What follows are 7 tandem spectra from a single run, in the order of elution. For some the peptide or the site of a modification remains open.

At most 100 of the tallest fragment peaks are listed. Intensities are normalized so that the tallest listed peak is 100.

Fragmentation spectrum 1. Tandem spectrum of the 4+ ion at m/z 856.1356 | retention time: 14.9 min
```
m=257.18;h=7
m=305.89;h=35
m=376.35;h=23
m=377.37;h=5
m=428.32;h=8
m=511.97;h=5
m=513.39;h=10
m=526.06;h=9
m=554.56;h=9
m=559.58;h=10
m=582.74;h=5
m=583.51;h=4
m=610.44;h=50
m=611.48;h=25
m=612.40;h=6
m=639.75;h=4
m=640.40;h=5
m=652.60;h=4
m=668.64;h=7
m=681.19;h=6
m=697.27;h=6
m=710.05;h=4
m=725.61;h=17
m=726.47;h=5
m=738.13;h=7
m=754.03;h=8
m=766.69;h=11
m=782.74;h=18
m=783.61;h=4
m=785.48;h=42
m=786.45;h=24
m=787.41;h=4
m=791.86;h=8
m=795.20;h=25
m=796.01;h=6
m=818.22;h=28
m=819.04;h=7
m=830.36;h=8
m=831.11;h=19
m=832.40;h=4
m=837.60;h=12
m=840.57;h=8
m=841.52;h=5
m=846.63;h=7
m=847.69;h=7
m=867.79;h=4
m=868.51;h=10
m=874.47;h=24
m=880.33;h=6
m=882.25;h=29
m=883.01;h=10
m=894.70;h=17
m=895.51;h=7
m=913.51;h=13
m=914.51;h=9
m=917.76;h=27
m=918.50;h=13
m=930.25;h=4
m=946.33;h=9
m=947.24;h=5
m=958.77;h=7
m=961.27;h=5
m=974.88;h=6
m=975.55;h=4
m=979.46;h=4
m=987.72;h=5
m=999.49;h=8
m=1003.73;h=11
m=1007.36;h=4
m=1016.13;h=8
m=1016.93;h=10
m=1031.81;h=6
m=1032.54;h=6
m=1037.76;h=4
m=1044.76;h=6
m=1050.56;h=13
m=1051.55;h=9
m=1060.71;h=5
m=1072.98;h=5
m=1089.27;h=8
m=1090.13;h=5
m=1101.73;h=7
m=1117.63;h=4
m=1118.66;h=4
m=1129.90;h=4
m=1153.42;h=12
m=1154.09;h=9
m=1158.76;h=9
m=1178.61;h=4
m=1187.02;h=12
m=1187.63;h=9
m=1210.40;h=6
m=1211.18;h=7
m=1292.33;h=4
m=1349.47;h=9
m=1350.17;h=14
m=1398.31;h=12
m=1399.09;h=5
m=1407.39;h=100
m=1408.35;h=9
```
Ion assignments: 376.35 = y1+ +K(+229.16), 513.39 = y2+ +H, 610.44 = y3+ +P, 305.89 = y3++, 840.57 = y5+ +DD, 1003.73 = y6+ +Y, 1117.63 = y7+ +N, 559.58 = y7++, 795.20 = y14++, 894.70 = y17++ +GAA, 930.25 = y18++ +A, 1187.02 = y27++, 918.50 = y30+++ +DQH, 428.32 = b2+ +(+229.16)-TD(-18.01), 785.48 = b6+, 913.51 = b7+ +Q, 1050.56 = b8+ +H, 526.06 = b8++, 554.56 = b9++ +G, 754.03 = b16++, 782.74 = b17++ +G, 818.22 = b18++ +A, 846.63 = b19++ +G, 882.25 = b20++ +A, 917.76 = b21++ +A, 946.33 = b22++ +G, 1153.42 = b28++, 1349.47 = b31++ +NYD, 1032.54 = b8-H2O+, 725.61 = b15++ or y4+, 377.37 = y1+ M+1, 786.45 = b6+ M+1, 841.52 = y5+ M+1, 914.51 = b7+ M+1, 1051.55 = b8+ M+1
Ranked matches:
1. (+229.16)-TD(-18.01)NAGDQHGGGGGGGGGAGAAGGGGGGENYDDPHK(+229.16) [tentative, 40%]
2. (+229.16)-T(-18.01)DNAGDQHGGGGGGGGGAGAAGGGGGGENYDDPHK(+229.16) [speculative, 30%]
3. (+229.16)-TDNAGD(-18.01)QHGGGGGGGGGAGAAGGGGGGENYDDPHK(+229.16) [speculative, 20%]

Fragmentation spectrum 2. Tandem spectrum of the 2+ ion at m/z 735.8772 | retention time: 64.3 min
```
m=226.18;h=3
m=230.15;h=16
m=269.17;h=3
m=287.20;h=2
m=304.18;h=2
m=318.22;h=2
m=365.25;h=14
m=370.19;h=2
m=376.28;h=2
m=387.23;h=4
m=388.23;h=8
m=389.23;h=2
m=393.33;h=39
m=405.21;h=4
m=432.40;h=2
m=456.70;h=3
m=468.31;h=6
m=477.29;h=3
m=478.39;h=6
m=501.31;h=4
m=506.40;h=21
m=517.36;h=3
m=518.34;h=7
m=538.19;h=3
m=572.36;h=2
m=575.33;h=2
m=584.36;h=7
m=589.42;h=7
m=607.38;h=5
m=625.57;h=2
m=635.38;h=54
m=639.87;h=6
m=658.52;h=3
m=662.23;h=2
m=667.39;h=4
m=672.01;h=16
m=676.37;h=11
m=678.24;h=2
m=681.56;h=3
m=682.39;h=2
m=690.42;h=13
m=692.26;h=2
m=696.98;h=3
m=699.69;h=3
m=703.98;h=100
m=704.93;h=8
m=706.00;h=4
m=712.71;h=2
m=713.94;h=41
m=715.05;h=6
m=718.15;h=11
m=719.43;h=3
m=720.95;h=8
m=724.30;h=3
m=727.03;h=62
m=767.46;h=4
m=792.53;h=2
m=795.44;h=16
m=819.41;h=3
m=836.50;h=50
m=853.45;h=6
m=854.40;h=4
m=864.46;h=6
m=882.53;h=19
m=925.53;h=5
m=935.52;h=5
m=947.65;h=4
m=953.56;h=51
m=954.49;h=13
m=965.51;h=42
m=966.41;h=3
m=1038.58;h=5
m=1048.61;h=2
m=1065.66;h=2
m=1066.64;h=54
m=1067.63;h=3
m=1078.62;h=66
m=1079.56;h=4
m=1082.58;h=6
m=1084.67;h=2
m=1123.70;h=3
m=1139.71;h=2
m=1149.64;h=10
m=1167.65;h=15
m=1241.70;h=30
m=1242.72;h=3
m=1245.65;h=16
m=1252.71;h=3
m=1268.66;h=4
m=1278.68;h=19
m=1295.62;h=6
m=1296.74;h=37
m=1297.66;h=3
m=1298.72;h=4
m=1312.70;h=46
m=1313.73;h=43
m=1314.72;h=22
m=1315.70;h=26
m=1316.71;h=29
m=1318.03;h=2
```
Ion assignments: 304.18 = y2+ +Q(+0.98)R, 405.21 = y3+ +T, 518.34 = y4+ +L, 589.42 = y5+ +A, 676.37 = y6+ +S, 836.50 = y7+ +C(+57.02), 965.51 = y8+ +E, 1078.62 = y9+ +L, 393.33 = b1+ +(+229.16)-Y, 506.40 = b2+ +L, 635.38 = b3+ +E, 795.44 = b4+ +C(+57.02), 882.53 = b5+ +S, 953.56 = b6+ +A, 1066.64 = b7+ +L, 1167.65 = b8+ +T, 1296.74 = b9+ +Q(+0.98), 287.20 = y2-NH3+, 387.23 = y3-H2O+, 388.23 = y3-NH3+, 501.31 = y4-NH3+, 572.36 = y5-NH3+, 658.52 = y6-H2O+, 819.41 = y7-NH3+, 864.46 = b5-H2O+, 935.52 = b6-H2O+, 1048.61 = b7-H2O+, 1149.64 = b8-H2O+, 1278.68 = b9-H2O+, 365.25 = a1+, 478.39 = a2+, 607.38 = a3+, 767.46 = a4+, 925.53 = a6+, 1038.58 = a7+, 727.03 = parent-H2O++, 389.23 = y3-NH3+ M+1, 954.49 = b6+ M+1, 966.41 = y8+ M+1, 1067.63 = b7+ M+1, 1079.56 = y9+ M+1, 1297.66 = b9+ M+1
Ranked matches:
1. (+229.16)-YLEC(+57.02)SALTQ(+0.98)R [firm, 99%]
PTMs: a TMT 6/10/11-plex tag on the N-terminus, carbamidomethylation on C4 and deamidation on Q9; Calculated monoisotopic mass: 1469.7387 Da; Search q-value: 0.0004

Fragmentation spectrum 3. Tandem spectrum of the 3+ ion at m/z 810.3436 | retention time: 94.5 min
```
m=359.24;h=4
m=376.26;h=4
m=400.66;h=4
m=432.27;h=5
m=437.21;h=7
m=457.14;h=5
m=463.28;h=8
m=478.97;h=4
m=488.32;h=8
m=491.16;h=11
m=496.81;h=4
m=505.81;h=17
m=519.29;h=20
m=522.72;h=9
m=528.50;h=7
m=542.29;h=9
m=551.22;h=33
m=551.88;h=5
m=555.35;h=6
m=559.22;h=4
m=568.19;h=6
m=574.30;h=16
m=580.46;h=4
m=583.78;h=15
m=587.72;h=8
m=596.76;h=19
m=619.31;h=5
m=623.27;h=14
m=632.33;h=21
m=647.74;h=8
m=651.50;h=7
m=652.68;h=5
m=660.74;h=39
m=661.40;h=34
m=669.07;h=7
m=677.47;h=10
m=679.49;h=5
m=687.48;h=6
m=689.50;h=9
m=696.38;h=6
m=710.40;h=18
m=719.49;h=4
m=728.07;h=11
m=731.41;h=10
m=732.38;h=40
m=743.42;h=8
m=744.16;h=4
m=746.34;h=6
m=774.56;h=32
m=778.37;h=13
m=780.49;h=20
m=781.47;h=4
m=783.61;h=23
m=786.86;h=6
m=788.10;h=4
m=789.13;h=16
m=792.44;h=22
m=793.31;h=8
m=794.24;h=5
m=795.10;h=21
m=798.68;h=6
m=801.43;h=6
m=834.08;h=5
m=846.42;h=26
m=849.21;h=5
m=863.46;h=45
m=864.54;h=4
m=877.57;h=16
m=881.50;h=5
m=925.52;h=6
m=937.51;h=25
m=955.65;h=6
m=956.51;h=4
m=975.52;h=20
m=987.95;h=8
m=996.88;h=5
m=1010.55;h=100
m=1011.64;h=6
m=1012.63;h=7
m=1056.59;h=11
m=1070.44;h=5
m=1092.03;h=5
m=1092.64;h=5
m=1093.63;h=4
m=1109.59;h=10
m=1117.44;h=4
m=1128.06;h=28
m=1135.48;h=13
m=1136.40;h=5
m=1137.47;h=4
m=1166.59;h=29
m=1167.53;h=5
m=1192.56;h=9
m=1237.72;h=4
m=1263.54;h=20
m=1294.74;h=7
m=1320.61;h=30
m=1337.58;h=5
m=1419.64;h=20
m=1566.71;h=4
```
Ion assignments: 437.21 = y3+ +FDR, 574.30 = y4+ +H, 661.40 = y5+ +S, 732.38 = y6+ +A, 863.46 = y7+ +M, 1010.55 = y8+ +F, 505.81 = y8++, 1109.59 = y9+ +V, 555.35 = y9++, 1166.59 = y10+ +G, 583.78 = y10++, 1237.72 = y11+ +A, 619.31 = y11++, 1294.74 = y12+ +G, 647.74 = y12++, 728.07 = y13++ +C(+57.02), 792.44 = y14++ +E, 359.24 = b1+ +(+229.16)-E, 519.29 = b2+ +C(+57.02), 731.41 = b4+ +PS(+27.99), 846.42 = b5+ +D, 975.52 = b6+ +E, 1135.48 = b7+ +C(+57.02), 1192.56 = b8+ +G, 596.76 = b8++, 1263.54 = b9+ +A, 632.33 = b9++, 1320.61 = b10+ +G, 660.74 = b10++, 1419.64 = b11+ +V, 710.40 = b11++, 1566.71 = b12+ +F, 996.88 = b16++, 1070.44 = b17++ +F, 1128.06 = b18++ +D, 1117.44 = b7-H2O+, 623.27 = b9-H2O++, 987.95 = b16-H2O++, 783.61 = y14-H2O++ or b12++, 864.54 = y7+ M+1, 1011.64 = y8+ M+1, 1136.40 = b7+ M+1, 1167.53 = y10+ M+1
Ranked matches:
1. (+229.16)-EC(+57.02)PS(+27.99)DEC(+57.02)GAGVFMASHFDR [good, 85%]
PTMs: a TMT 6/10/11-plex tag on the N-terminus, carbamidomethylation on C2, formylation on S4 and carbamidomethylation on C7; Calculated monoisotopic mass: 2428.0085 Da; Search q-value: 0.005

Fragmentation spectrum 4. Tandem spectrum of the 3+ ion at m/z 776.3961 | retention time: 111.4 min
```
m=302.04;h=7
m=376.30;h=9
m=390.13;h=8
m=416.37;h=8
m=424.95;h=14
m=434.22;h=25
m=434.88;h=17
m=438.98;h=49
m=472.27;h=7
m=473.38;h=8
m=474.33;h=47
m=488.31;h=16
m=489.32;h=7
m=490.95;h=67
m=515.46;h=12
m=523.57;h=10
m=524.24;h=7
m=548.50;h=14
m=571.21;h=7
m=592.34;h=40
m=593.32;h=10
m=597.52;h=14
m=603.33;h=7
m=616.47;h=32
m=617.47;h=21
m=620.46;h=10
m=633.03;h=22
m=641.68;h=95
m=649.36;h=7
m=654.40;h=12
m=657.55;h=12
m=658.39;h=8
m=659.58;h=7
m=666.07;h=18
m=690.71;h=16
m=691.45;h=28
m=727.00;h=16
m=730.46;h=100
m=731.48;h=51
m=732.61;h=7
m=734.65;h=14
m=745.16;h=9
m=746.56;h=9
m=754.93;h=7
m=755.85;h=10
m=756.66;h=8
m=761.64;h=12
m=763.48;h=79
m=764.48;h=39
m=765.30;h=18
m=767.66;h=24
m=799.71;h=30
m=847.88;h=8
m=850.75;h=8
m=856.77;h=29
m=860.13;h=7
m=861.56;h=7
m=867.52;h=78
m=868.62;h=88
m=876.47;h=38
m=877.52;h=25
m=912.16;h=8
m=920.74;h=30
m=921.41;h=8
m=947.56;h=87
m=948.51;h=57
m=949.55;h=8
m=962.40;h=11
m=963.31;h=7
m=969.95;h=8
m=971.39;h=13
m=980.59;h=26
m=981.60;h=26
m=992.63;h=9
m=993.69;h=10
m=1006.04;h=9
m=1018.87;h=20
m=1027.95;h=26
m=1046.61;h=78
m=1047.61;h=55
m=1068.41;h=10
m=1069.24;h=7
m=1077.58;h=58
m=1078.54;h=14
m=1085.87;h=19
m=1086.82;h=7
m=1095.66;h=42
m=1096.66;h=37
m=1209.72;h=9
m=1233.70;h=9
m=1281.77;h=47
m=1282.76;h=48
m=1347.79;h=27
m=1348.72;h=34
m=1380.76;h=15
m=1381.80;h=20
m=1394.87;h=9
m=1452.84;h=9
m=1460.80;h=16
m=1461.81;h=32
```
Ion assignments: 488.31 = y4+, 616.47 = y5+ +Q, 730.46 = y6+ +N, 867.52 = y7+ +H, 980.59 = y8+ +L, 490.95 = y8++, 1095.66 = y9+ +D, 548.50 = y9++, 1281.77 = y10+ +W, 641.68 = y10++, 1380.76 = y11+ +V, 868.62 = y15++, 592.34 = b3+ +(+229.16)-C(+57.02)SD, 649.36 = b4+ +G, 763.48 = b5+ +N, 876.47 = b6+ +I, 947.56 = b7+ +A, 1046.61 = b8+ +V, 1347.79 = b10+ +WD, 1460.80 = b11+ +L, 799.71 = b12++ +H, 856.77 = b13++ +N, 920.74 = b14++ +Q, 489.32 = y4+ M+1, 593.32 = b3+ M+1, 731.48 = y6+ M+1, 764.48 = b5+ M+1, 877.52 = b6+ M+1, 948.51 = b7+ M+1, 1047.61 = b8+ M+1, 1096.66 = y9+ M+1, 1282.76 = y10+ M+1
Ranked matches:
1. (+229.16)-C(+57.02)SDGNIAVWDLHNQTLVR [firm, 99%]
PTMs: a TMT 6/10/11-plex tag on the N-terminus and carbamidomethylation on C1; Calculated monoisotopic mass: 2326.1691 Da; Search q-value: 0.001

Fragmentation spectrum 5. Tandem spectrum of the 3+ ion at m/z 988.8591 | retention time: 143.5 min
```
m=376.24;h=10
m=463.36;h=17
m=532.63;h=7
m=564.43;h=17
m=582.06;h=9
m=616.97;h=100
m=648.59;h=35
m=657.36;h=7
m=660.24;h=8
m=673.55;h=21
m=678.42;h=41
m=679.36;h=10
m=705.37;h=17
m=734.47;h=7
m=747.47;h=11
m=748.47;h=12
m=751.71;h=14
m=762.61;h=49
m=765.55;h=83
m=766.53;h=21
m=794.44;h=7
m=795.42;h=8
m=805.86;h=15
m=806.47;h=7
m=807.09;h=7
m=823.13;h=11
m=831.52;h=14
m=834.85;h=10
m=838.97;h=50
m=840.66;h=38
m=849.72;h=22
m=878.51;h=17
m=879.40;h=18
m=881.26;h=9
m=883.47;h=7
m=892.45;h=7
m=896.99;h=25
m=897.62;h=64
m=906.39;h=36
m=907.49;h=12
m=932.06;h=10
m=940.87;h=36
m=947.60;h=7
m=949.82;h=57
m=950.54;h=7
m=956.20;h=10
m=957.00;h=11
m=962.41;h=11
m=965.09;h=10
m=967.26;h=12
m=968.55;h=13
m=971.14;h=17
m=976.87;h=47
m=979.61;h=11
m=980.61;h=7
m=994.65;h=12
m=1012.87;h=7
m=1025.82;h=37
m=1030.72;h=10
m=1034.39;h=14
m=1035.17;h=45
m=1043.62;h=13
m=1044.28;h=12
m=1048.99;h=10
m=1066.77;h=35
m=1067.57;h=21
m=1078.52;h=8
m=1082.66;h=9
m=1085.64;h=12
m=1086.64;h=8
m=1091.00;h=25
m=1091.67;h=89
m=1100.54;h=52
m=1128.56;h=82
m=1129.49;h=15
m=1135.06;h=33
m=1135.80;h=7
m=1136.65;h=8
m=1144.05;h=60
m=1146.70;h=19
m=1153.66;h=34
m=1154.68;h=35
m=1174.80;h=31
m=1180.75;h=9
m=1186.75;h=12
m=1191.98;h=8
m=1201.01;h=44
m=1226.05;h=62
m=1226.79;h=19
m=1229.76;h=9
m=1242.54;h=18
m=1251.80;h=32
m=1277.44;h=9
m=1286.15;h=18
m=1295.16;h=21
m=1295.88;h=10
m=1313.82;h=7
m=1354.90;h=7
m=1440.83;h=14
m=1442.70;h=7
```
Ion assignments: 376.24 = y1+ +K(+229.16), 463.36 = y2+ +S, 564.43 = y3+ +T, 678.42 = y4+ +N, 765.55 = y5+ +S, 878.51 = y6+ +L, 979.61 = y7+ +T, 1066.77 = y8+ +S, 1153.66 = y9+ +S, 1440.83 = y12+ +SSL, 892.45 = y15++ +DLD, 1085.64 = y19++, 657.36 = b4+, 794.44 = b5+ +H, 994.65 = b7+ +SI, 1180.75 = b9+ +SV, 1295.88 = b10+ +D, 648.59 = b10++, 762.61 = b12++ +LD, 805.86 = b13++ +S, 849.72 = b14++ +S, 906.39 = b15++ +L, 949.82 = b16++ +S, 1043.62 = b18++ +ST, 1100.54 = b19++ +L, 1144.05 = b20++ +S, 1201.01 = b21++ +N, 747.47 = y5-H2O+, 748.47 = y5-NH3+, 1135.80 = y9-H2O+, 1136.65 = y9-NH3+, 883.47 = y15-H2O++, 840.66 = b14-H2O++, 679.36 = y4+ M+1, 766.53 = y5+ M+1, 980.61 = y7+ M+1
Ranked matches:
1. (+229.16)-GLQEHSISVDLDSSLSSTLSNTSK(+229.16) as its M+1 isotope [good, 95%]
PTMs: a TMT 6/10/11-plex tag on the N-terminus and a TMT 6/10/11-plex tag on K24; Calculated monoisotopic mass: 2962.5501 Da; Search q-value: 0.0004

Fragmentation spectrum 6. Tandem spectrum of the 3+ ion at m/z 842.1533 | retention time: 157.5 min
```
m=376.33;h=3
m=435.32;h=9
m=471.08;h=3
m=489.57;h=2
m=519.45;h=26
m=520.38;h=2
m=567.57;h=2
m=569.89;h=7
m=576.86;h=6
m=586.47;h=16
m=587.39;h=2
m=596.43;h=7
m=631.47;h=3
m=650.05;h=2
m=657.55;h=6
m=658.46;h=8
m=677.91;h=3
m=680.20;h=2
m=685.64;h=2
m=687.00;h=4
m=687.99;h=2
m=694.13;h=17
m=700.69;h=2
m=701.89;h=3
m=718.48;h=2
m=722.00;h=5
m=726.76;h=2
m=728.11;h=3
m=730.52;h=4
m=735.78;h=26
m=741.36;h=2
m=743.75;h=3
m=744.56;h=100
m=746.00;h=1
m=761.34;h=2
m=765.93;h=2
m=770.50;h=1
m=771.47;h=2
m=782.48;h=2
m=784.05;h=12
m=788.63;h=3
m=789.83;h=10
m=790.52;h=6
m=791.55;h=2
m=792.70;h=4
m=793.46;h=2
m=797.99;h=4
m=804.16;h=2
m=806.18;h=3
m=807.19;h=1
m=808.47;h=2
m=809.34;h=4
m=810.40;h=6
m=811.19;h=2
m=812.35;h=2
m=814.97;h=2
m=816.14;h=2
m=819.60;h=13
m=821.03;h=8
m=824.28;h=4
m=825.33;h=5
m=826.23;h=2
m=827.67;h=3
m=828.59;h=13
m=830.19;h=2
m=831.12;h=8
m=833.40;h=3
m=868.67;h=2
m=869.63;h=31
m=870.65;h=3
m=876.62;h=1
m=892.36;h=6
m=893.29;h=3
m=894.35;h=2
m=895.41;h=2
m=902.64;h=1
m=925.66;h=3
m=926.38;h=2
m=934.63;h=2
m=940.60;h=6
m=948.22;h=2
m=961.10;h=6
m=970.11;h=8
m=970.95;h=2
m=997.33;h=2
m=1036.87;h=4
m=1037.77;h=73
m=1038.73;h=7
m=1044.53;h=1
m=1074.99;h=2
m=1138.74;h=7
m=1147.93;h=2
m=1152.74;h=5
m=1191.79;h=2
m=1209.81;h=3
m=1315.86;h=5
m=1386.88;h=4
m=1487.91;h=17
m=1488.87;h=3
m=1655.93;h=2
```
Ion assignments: 376.33 = y1+ +K(+229.16), 657.55 = y4+ +APL, 869.63 = y6+ +PD, 435.32 = y6++, 940.60 = y7+ +A, 1037.77 = y8+ +P, 519.45 = y8++, 1138.74 = y9+ +T, 569.89 = y9++, 1209.81 = y10+ +A, 687.00 = y11++ +Y, 1152.74 = b8+, 1315.86 = b9+ +Y, 658.46 = b9++, 1386.88 = b10+ +A, 694.13 = b10++, 1487.91 = b11+ +T, 744.56 = b11++, 828.59 = b13++ +PA, 735.78 = b11-H2O++, 784.05 = b12-H2O++, 819.60 = b13-H2O++, 586.47 = y3+ or b3+, 970.11 = y16++ or b16++, 870.65 = y6+ M+1, 1038.73 = y8+ M+1, 1488.87 = b11+ M+1
Ranked matches:
1. DLK(+229.16)PENLLYATPAPDAPLK(+229.16) [firm, 99%]
PTMs: a TMT 6/10/11-plex tag on K3 and a TMT 6/10/11-plex tag on K19; Calculated monoisotopic mass: 2523.4354 Da; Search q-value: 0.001

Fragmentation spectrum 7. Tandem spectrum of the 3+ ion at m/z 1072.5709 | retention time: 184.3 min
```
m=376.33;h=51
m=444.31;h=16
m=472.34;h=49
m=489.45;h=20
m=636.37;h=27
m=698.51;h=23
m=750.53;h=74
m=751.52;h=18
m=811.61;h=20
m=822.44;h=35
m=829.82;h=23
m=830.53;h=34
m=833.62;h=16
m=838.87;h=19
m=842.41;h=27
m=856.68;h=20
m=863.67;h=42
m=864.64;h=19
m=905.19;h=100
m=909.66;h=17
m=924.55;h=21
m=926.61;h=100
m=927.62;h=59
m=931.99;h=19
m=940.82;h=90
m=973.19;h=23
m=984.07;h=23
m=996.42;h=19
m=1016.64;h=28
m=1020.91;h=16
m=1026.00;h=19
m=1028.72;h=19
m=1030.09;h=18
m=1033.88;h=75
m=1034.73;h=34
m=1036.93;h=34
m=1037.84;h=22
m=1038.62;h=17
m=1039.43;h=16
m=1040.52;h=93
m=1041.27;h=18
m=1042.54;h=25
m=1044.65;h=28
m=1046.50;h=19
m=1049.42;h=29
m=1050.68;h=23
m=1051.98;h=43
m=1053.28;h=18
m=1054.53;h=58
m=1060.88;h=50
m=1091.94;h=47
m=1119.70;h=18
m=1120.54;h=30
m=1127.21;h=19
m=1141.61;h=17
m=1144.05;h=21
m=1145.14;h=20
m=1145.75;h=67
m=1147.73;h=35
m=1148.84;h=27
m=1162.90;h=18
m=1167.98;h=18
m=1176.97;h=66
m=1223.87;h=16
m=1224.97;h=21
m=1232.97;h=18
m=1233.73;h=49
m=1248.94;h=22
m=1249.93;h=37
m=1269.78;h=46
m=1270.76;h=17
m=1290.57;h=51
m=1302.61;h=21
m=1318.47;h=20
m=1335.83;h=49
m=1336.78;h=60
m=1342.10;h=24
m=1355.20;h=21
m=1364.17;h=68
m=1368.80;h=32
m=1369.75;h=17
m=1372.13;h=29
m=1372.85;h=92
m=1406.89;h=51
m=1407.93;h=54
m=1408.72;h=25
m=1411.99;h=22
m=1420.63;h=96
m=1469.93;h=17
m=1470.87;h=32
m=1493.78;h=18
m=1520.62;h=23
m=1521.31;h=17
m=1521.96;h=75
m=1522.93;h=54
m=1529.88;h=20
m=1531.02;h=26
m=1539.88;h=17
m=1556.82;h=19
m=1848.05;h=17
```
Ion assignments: 376.33 = y1+ +K(+229.16), 489.45 = y2+ +I, 636.37 = y3+ +F, 750.53 = y4+ +N, 863.67 = y5+ +I, 1033.88 = y7+ +GL, 1249.93 = y9+ +TN(+0.98), 1336.78 = y10+ +S, 1407.93 = y11+ +A, 1522.93 = y12+ +D, 830.53 = y13++ +H, 1848.05 = y15+ +TS, 924.55 = y15++, 1145.75 = y20++, 1372.85 = y24++, 472.34 = b2+ +(+229.16)-IE, 698.51 = b4+ +PE, 811.61 = b5+ +L, 926.61 = b6+ +D, 1141.61 = b9+ +GSA, 1269.78 = b10+ +Q, 1368.80 = b11+ +V, 1469.93 = b12+ +T, 1556.82 = b13+ +S, 905.19 = b15++ +HD, 940.82 = b16++ +A, 984.07 = b17++ +S, 1091.94 = b19++ +TN(+0.98), 1120.54 = b20++ +G, 1176.97 = b21++ +L, 1233.73 = b22++ +I, 1290.57 = b23++ +N, 1364.17 = b24++ +F, 1420.63 = b25++ +I, 1539.88 = b13-NH3+, 1355.20 = b24-H2O++, 1411.99 = b25-H2O++, 444.31 = a2+, 751.52 = y4+ M+1, 864.64 = y5+ M+1, 927.62 = b6+ M+1, 1270.76 = b10+ M+1, 1369.75 = b11+ M+1
Ranked matches:
1. (+229.16)-IEPELDGSAQVTSHDASTN(+0.98)GLINFIK(+229.16) [good, 95%]
PTMs: a TMT 6/10/11-plex tag on the N-terminus, deamidation on N19 and a TMT 6/10/11-plex tag on K26; Calculated monoisotopic mass: 3214.6763 Da

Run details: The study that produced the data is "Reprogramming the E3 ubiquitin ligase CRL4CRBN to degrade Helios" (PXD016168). The biological source of the sample is Homo sapiens. Conditions of this sample: run type: fraction series; strain: Jurkat; material: cells; health: T-cell acute lymphoblastic leukemia cell line; time: 4 hours; tmt channels: vehicle (DMSO) x3, ALV1 1 µM, ALV2 1 µM; fraction: 12. The digesting enzyme was trypsin. Acquisition: CID on Orbitrap Fusion Lumos. MS2 resolution: low (0.5 m/z tolerance).